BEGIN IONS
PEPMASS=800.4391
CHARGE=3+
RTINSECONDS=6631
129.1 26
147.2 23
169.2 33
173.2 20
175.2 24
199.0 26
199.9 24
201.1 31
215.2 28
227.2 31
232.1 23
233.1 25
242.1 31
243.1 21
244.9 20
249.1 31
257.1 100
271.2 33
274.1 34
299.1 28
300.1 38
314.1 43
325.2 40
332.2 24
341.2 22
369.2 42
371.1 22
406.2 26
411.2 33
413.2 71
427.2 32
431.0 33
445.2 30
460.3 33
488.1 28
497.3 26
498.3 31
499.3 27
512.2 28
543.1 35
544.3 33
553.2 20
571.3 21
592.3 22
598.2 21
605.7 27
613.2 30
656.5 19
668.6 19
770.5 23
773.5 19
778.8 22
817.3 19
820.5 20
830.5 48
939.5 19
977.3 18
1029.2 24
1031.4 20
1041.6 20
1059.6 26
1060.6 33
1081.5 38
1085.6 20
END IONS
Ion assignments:
y1-H2O	129.1
y1	147.2
b2	173.2
y2-H2O	242.1
b3	274.1
b4-H2O	369.2
y4	460.3
b5	488.1
y7	773.5
y8	830.5
b10-H2O	939.5
y10-H2O	1041.6
y10	1059.6
b12	1085.6
Peptide: DGTITGLAVEAGAAITQGTVIAEIK
Match confidence: high, 90%
Mods: none
Monoisotopic mass: 2398.2955 Da
Precursor error: -0.0 ppm
Bonds covered: 9 of 24
Order taken from the database: D1-G2, I4-T5, G6-G12, A13-I15, T16-Q17, T19-I21, A22-I24

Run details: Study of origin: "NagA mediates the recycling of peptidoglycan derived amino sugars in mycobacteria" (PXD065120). Taxonomy: Mycolicibacterium smegmatis. The sample: material: whole cells; medium: Middlebrook 7H9; time: mid-exponential phase (OD600 0.8); genotype: nagA deletion mutant. Enzymatic digestion was performed using trypsin. The peptides were measured on Orbitrap Fusion. Fragment m/z values are accurate only to about 0.5.